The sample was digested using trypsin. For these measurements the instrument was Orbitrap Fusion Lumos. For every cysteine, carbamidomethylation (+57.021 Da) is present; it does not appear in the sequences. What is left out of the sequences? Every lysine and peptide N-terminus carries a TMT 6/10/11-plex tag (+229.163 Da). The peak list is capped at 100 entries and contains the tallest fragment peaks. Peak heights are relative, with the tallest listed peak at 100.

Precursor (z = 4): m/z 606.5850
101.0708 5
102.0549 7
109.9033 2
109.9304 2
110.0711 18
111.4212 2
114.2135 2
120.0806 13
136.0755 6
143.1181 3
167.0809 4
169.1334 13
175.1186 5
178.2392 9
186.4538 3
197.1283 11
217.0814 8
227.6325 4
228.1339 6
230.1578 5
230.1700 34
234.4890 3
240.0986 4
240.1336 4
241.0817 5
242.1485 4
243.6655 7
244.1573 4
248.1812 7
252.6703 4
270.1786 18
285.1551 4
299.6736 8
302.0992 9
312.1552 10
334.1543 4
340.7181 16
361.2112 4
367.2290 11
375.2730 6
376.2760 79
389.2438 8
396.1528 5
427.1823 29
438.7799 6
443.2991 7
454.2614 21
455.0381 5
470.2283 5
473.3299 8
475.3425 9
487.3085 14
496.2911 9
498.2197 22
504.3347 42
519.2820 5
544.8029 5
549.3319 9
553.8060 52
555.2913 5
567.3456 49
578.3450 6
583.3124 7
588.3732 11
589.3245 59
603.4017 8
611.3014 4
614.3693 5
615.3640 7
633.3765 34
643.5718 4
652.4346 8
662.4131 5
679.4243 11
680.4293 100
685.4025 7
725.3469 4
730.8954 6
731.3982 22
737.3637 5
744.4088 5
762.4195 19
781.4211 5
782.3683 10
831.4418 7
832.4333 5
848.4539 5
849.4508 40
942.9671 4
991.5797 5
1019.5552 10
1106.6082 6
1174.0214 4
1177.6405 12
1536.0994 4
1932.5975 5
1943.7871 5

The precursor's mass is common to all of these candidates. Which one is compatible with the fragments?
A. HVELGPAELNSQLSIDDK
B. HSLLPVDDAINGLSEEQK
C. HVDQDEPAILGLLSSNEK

B, sequence HSLLPVDDAINGLSEEQK. The number of matched b and y ions is 3 for A, 22 for B and 2 for C.

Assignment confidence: very high
Peaks accounted for: 376.28 y1; 504.33 y2; 252.67 y2^2; 633.38 y3; 762.42 y4; 849.45 y5; 1019.56 y7; 367.23 b1; 454.26 b2; 227.63 b2^2; 567.35 b3; 680.43 b4; 340.72 b4^2; 389.24 b5^2; 438.78 b6^2; 991.58 b7; 496.29 b7^2; 1106.61 b8; 553.81 b8^2; 1177.64 b9; 589.32 b9^2; 731.40 b12^2; 487.31 y2-NH3; 244.16 y2-NH3^2; 615.36 y3-H2O; 744.41 y4-H2O; 549.33 b3-H2O; 662.41 b4-H2O; 544.80 b8-H2O^2; 652.43 a4; 169.13 internal-PV-CO; 197.13 internal-PV; 217.08 internal-SE; 228.13 internal-IN; 285.16 internal-ING; 302.10 internal-DDA; 312.16 internal-PVD; 427.18 internal-PVDD; 498.22 internal-PVDDA; 611.30 internal-PVDDAI; 101.07 Q immonium; 102.05 E immonium; 110.07 H immonium; 230.17 whole tag